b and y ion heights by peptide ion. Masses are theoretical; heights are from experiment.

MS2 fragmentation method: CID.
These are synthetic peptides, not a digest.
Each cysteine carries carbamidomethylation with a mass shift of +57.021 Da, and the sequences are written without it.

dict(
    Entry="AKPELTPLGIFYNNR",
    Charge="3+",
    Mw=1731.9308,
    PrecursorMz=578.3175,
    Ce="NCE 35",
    ions={200.14: (3, "b2"), 283.64: (6, "y4++"), 289.16: (3, "y2"), 357.17: (55, "y5++"), 369.21: (3, "b7++"), 403.20: (34, "y3"), 413.71: (12, "y6++"), 425.76: (3, "b8++"), 426.23: (3, "b4"), 442.22: (13, "y7++"), 498.77: (2, "y8++"), 510.81: (32, "b10++"), 539.32: (10, "b5"), 547.29: (9, "y9++"), 566.27: (46, "y4"), 584.34: (21, "b11++"), 597.82: (5, "y10++"), 640.37: (8, "b6"), 665.87: (14, "b12++"), 713.34: (100, "y5"), 722.90: (5, "b13++"), 767.41: (22, "y13++"), 779.92: (3, "b14++"), 826.42: (4, "y6"), 850.50: (10, "b8"), 883.44: (9, "y7"), 907.52: (24, "b9"), 1020.61: (25, "b10"), 1167.68: (1, "b11")}
)

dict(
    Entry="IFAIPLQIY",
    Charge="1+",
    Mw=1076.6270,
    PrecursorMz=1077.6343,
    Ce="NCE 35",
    ions={423.22: (2, "y3"), 445.28: (3, "b4"), 542.33: (3, "b5"), 633.36: (100, "y5"), 655.42: (4, "b6"), 746.44: (8, "y6"), 783.48: (45, "b7"), 817.48: (3, "y7"), 896.56: (48, "b8")}
)

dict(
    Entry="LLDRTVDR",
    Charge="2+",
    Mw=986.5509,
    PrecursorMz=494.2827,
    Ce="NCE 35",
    ions={175.12: (43, "y1"), 227.18: (3, "b2"), 290.15: (2, "y2"), 323.69: (60, "y5++"), 381.20: (4, "y6++"), 389.21: (2, "y3"), 437.74: (3, "y7++"), 490.26: (3, "y4"), 698.42: (5, "b6"), 813.45: (100, "b7")}
)

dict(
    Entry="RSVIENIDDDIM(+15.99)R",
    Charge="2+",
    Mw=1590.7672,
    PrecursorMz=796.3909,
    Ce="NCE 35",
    ions={244.14: (2, "b2"), 343.21: (2, "b3"), 435.24: (31, "y3"), 456.29: (4, "b4"), 550.27: (51, "y4"), 568.75: (2, "y9++"), 579.28: (2, "b10++"), 585.34: (22, "b5"), 625.29: (4, "y10++"), 635.82: (2, "b11++"), 665.29: (51, "y5"), 674.82: (27, "y11++"), 699.38: (9, "b6"), 709.34: (2, "b12++"), 718.34: (1, "y12++"), 780.32: (7, "y6"), 812.46: (7, "b7"), 893.40: (5, "y7"), 927.49: (96, "b8"), 1007.45: (15, "y8"), 1042.52: (100, "b9"), 1136.49: (1, "y9"), 1157.54: (100, "b10"), 1249.57: (1, "y10"), 1270.63: (12, "b11"), 1348.64: (23, "y11"), 1417.66: (7, "b12"), 1435.67: (4, "y12")}
)

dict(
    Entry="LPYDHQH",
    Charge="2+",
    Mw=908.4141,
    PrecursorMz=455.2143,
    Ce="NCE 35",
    ions={156.08: (4, "y1"), 211.14: (5, "b2"), 284.14: (3, "y2"), 350.15: (15, "y5++"), 374.21: (2, "b3"), 398.67: (100, "y6++"), 421.19: (6, "y3"), 489.23: (5, "b4"), 536.22: (6, "y4"), 626.29: (4, "b5"), 699.28: (20, "y5"), 754.35: (8, "b6"), 796.34: (6, "y6")}
)

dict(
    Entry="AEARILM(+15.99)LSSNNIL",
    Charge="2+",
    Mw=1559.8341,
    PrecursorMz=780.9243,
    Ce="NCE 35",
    ions={428.23: (1, "b4"), 541.31: (2, "b5"), 560.30: (2, "y5"), 601.81: (2, "b11++"), 647.34: (5, "y6"), 654.39: (7, "b6"), 658.84: (17, "b12++"), 680.88: (3, "y12++"), 715.38: (100, "b13++"), 745.41: (2, "y13++"), 760.42: (3, "y7"), 801.43: (6, "b7"), 907.46: (4, "y8"), 914.51: (15, "b8"), 1001.54: (10, "b9"), 1020.54: (1, "y9"), 1088.58: (2, "b10"), 1202.62: (3, "b11"), 1316.66: (2, "b12")}
)

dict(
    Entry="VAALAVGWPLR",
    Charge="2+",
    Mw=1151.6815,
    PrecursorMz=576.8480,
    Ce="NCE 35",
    ions={171.11: (1, "b2"), 175.12: (4, "y1"), 242.15: (9, "b3"), 288.20: (2, "y2"), 355.23: (13, "b4"), 385.26: (67, "y3"), 399.73: (2, "y7++"), 426.27: (31, "b5"), 456.28: (3, "y8++"), 491.80: (9, "y9++"), 525.34: (59, "b6"), 527.31: (4, "y10++"), 571.34: (24, "y4"), 582.36: (1, "b7"), 628.36: (100, "y5"), 727.42: (53, "y6"), 768.44: (50, "b8"), 798.46: (37, "y7"), 865.49: (2, "b9"), 911.55: (7, "y8"), 978.58: (5, "b10"), 982.58: (7, "y9")}
)

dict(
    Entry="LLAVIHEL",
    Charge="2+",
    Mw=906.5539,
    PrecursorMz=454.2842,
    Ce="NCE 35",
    ions={132.10: (1, "y1"), 227.18: (16, "b2"), 298.21: (5, "b3"), 341.20: (4, "y6++"), 388.74: (5, "b7++"), 397.28: (11, "b4"), 398.20: (100, "y3"), 510.36: (2, "b5"), 511.29: (10, "y4"), 610.36: (8, "y5"), 647.42: (2, "b6"), 681.39: (44, "y6"), 776.47: (4, "b7"), 794.48: (2, "y7")}
)